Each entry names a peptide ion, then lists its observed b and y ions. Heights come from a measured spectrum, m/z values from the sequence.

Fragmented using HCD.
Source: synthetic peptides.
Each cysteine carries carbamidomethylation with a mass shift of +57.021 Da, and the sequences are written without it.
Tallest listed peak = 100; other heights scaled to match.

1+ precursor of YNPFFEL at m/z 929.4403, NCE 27
278.114 12 b2+
375.166 7 b3+
408.213 5 y3+
522.235 17 b4+
652.334 100 y5+
669.303 16 b5+
798.346 24 b6+

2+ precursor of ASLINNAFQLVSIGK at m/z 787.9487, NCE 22
147.113 4 y1+
159.076 2 b2+
204.134 59 y2+
272.160 38 b3+
317.218 15 y3+
385.245 34 b4+
404.250 100 y4+
499.287 11 b5+
503.319 18 y5+
538.809 1 y10++
595.830 4 y11++
613.330 8 b6+
616.403 15 y6+
652.372 25 y12++
684.367 13 b7+
708.914 21 y13++
744.461 22 y7+
752.430 3 y14++
831.436 5 b8+
891.530 42 y8+
959.495 5 b9+
962.567 23 y9+
1072.579 8 b10+
1076.610 26 y10+
1171.647 24 b11+
1190.653 73 y11+
1258.679 4 b12+
1303.737 12 y12+
1371.763 4 b13+
1416.821 1 y13+
1428.785 1 b14+

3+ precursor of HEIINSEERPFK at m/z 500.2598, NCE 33
147.113 30 y1+
247.142 4 b4++
267.109 100 b2+
274.171 9 y4++
294.181 7 y2+
304.164 7 b5++
338.692 20 y5++
347.680 3 b6++
380.193 91 b3+
391.234 16 y3+
403.214 5 y6++
446.730 21 y7++
493.277 60 b4+
503.751 19 y8++
547.335 16 y4+
554.773 22 b9++
560.293 18 y9++
603.299 7 b10++
607.320 28 b5+
616.835 21 y10++
676.378 55 y5+
676.833 22 b11++
681.357 22 y11++
694.352 11 b6+
805.420 25 y6+
823.394 4 b7+
892.452 36 y7+
952.437 1 b8+
1006.495 31 y8+
1119.579 8 y9+
1232.663 1 y10+

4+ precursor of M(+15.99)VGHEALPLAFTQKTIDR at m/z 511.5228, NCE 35
175.119 68 y1+
202.119 1 y3++
221.099 2 b4++
247.111 6 b2+
252.642 2 y4++
254.149 1 y6+++
285.621 45 b5++
290.146 21 y2+
304.133 4 b3+
316.690 6 y5++
321.139 55 b6++
336.854 1 y8+++
377.681 6 b7++
380.719 4 y6++
403.230 18 y3+
426.208 10 b8++
430.579 79 y11+++
431.243 44 y7++
441.191 16 b4+
468.273 1 y12+++
482.750 2 b9++
504.278 51 y4+
504.777 37 y8++
518.268 2 b10++
540.296 89 y9++
570.234 18 b5+
580.653 1 y15+++
596.838 50 y10++
599.660 3 y16+++
632.373 29 y5+
632.683 1 y17+++
641.271 63 b6+
645.364 100 y11++
701.906 4 y12++
754.355 27 b7+
760.431 17 y6+
801.946 1 y14++
861.479 27 y7+
964.492 1 b9+
1008.547 21 y8+
1035.529 1 b10+
1079.584 29 y9+
1192.668 7 y10+
1289.721 1 y11+

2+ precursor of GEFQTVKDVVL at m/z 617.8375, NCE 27
132.102 29 y1+
187.071 10 b2+
231.170 32 y2+
334.140 6 b3+
445.266 2 y4+
451.271 1 y8++
453.222 13 b8++
462.198 3 b4+
502.756 16 b9++
524.805 2 y9++
552.290 3 b10++
563.246 5 b5+
573.361 9 y5+
662.314 11 b6+
672.429 7 y6+
773.477 17 y7+
901.535 6 y8+
905.436 37 b8+
1004.505 100 b9+
1048.604 4 y9+
1103.573 26 b10+

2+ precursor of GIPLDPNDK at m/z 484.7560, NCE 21
147.113 1 y1+
171.113 2 b2+
262.140 1 y2+
268.166 1 b3+
381.250 1 b4+
399.703 100 y7++
473.235 3 y4+
496.277 1 b5+
588.262 3 y5+
701.346 1 y6+
798.399 10 y7+

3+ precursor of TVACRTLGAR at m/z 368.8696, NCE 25
175.119 5 y1+
201.123 6 b2+
303.178 2 y3+
337.209 1 y6++
416.262 1 y4+
417.224 5 y7++
452.743 100 y8++
502.277 11 y9++
517.309 2 y5+

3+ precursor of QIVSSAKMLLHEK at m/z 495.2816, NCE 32
147.113 27 y1+
207.111 2 y3++
242.150 8 b2+
276.155 19 y2+
385.715 6 y6++
413.214 34 y3+
449.763 12 y7++
485.281 9 y8++
526.298 28 y4+
528.797 20 y9++
572.313 100 y10++
621.847 59 y11++
639.382 34 y5+
669.366 3 b12++
678.389 7 y12++
770.423 56 y6+
898.518 15 y7+
969.555 6 y8+
1056.587 5 y9+
1143.619 2 y10+

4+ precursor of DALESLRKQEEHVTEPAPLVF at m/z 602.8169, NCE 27
166.086 83 y1+
187.071 1 b2+
265.155 16 y2+
300.155 1 b3+
475.292 2 y4+
546.281 2 b14+++
589.295 14 b15+++
621.646 24 b16+++
645.325 53 b17+++
650.331 1 b11++
677.676 36 b18+++
684.346 1 y12++
715.371 6 b19+++
718.860 2 b12++
748.394 4 b20+++
768.394 4 b13++
812.422 1 y14++
818.918 2 b14++
883.439 19 b15++
967.484 100 b17++
1072.553 30 b19++